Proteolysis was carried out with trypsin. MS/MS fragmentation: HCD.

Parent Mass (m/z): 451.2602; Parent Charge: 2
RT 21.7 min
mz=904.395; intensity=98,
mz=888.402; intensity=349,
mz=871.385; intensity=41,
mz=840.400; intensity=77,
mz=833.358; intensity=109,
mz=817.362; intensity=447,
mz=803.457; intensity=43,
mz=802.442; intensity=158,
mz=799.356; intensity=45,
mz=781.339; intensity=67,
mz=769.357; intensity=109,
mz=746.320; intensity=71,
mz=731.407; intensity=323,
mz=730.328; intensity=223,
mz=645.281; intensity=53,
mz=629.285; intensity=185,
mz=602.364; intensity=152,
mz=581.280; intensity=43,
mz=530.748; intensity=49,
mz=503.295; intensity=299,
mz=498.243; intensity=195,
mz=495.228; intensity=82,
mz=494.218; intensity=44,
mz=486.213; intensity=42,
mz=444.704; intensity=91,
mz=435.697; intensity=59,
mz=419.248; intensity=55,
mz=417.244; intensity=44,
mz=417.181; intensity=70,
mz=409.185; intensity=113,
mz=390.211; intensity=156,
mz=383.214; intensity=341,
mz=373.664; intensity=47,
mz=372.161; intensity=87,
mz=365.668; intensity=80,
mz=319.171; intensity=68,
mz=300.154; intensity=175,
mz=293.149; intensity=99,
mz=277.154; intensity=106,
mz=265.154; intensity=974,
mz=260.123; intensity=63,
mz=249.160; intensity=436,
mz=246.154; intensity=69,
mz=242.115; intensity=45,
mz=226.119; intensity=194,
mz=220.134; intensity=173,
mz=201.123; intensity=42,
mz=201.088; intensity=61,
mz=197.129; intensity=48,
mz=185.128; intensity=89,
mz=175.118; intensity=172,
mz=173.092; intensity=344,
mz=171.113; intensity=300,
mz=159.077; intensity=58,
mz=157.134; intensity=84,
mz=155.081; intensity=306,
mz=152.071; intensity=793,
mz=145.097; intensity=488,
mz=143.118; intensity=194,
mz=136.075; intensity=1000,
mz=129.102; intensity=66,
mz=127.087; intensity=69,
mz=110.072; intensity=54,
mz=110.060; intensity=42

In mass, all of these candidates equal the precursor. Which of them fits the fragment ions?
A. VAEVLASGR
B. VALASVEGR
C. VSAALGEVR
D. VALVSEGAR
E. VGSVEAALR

Result: A, VAEVLASGR. Matched b and y ions per candidate: 9 for A, 4 for B, 2 for C, 5 for D and 2 for E.

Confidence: 99%
Peaks accounted for: 143.118: a2+; 171.113: b2+; 175.118: y1+; 300.154: b3+; 319.171: y3+; 390.211: y4+; 503.295: y5+; 602.364: y6+; 731.407: y7+; 802.442: y8+
Probably mixed in: YLATASTM(+15.99)DHAR, charge 3, m/z 451.55; its peaks: 246.154: y2+; 277.154: b2+; 383.214: y3+; 498.243: y4+; 645.281: y5+; 746.320: y6+; 833.358: y7+; 904.395: y8+